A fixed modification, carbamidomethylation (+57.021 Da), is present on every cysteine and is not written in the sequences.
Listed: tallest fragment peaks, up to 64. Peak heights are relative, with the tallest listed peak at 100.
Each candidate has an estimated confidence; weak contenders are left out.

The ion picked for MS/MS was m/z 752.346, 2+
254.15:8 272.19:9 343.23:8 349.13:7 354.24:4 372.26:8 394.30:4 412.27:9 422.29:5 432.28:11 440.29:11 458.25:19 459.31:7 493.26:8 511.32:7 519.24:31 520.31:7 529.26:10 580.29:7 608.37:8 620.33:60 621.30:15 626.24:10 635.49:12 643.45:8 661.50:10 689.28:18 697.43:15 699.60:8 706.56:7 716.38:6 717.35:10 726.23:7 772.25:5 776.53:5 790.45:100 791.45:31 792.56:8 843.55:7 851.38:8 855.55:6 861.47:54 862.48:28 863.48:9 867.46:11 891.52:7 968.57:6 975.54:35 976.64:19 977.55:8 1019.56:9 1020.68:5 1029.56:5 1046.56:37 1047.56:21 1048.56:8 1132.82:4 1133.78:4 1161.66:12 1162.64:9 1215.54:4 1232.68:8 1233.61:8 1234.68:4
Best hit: [+27.9949]-KDADANAGLTSCPR (0.75) / K[+27.9949]DADANAGLTSCPR (0.10)
The site of the modification is ambiguous.
Source protein: SH3 and PX domain-containing protein 2A (SH3PXD2A, Q5TCZ1) | Residues: 738-751
Ion assignments for the leading candidate: 790.45 (y7), 620.33 (y5), 861.47 (y8), 1046.56 (y10), 975.54 (y9), 791.45 (y7 isotope), 519.24 (y4), 862.48 (y8 isotope), 1047.56 (y10 isotope), 458.25 (b4), 976.64 (y9 isotope), 697.43 (b7-NH3), 621.30 (y5 isotope), 1161.66 (y11), 867.46 (b9-NH3), 440.29 (b4-H2O), 432.28 (y3), 529.26 (b5), 626.24 (b6-NH3), 272.19 (b2 or y2), 1162.64 (y11 isotope), 493.26 (b10++), 254.15 (b2-H2O), 1232.68 (y12), 343.23 (b3), 643.45 (b6), 511.32 (b5-H2O), 520.31 (y4 isotope), 459.31 (b4 isotope), 843.55 (y8-H2O), 716.38 (y6-NH3), 968.57 (b10-NH3), 422.29 (y8-H2O++), 1029.56 (y10-NH3)

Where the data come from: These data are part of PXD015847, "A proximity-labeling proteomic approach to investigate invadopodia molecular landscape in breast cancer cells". Source species: Homo sapiens. Sample details: strain: MDA-MB-231; material: cells; extract: avidin pulldown of biotinylated proteins. The proteins underwent trypsin digestion. MS used: LTQ Orbitrap Velos. Low-resolution MS/MS; allow 0.5 m/z on fragment masses.